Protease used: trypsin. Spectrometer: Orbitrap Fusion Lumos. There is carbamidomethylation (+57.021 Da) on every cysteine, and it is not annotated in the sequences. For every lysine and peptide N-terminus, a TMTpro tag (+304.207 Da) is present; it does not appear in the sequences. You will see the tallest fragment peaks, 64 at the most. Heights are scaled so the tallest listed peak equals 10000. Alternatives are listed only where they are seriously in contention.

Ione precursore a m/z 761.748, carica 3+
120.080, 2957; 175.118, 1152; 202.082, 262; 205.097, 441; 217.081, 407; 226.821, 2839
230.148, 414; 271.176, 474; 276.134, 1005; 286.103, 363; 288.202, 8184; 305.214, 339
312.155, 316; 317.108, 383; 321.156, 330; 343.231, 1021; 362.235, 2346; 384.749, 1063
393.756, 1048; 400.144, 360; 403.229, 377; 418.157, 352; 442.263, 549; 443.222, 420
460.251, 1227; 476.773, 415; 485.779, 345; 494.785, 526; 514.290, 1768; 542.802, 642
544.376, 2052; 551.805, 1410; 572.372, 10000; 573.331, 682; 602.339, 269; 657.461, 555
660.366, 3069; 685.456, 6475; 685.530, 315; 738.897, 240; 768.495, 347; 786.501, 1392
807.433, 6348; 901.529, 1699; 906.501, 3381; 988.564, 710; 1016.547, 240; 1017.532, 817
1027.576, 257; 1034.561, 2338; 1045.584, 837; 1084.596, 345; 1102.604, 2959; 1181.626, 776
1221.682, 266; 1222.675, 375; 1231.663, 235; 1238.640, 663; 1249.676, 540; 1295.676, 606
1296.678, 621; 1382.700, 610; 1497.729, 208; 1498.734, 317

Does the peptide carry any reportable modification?
Negative.

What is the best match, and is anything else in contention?
GPILTDSGGFQVFSLGDIR (prob. 0.99)

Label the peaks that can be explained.
120.080 -> imm. F, 175.118 -> y1, 202.082 -> int. SGG, 205.097 -> int. GF, 217.081 -> int. TD, 271.176 -> y2-NH3, 276.134 -> int. FQ, 288.202 -> y2, 305.214 -> intact tag, 317.108 -> int. DSGG, 362.235 -> b1, 403.229 -> y3, 443.222 -> y4-NH3, 460.251 -> y4, 544.376 -> a3, 572.372 -> b3, 573.331 -> y5, 657.461 -> a4, 660.366 -> y6, 685.456 -> b4, 768.495 -> b5-H2O, 786.501 -> b5, 807.433 -> y7, 901.529 -> b6, 906.501 -> y8, 988.564 -> b7, 1016.547 -> y9-H2O, 1017.532 -> y9-NH3, 1027.576 -> b8-H2O, 1034.561 -> y9, 1045.584 -> b8, 1084.596 -> b9-H2O, 1102.604 -> b9, 1181.626 -> y10, 1221.682 -> a10, 1231.663 -> b10-H2O, 1238.640 -> y11, 1249.676 -> b10, 1295.676 -> y12, 1296.678 -> y12 iso1, 1382.700 -> y13, 1497.729 -> y14, 1498.734 -> y14 iso1

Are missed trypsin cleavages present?
There are none.

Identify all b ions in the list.
b1, b3, b4, b5, b6, b7, b8, b9 and b10.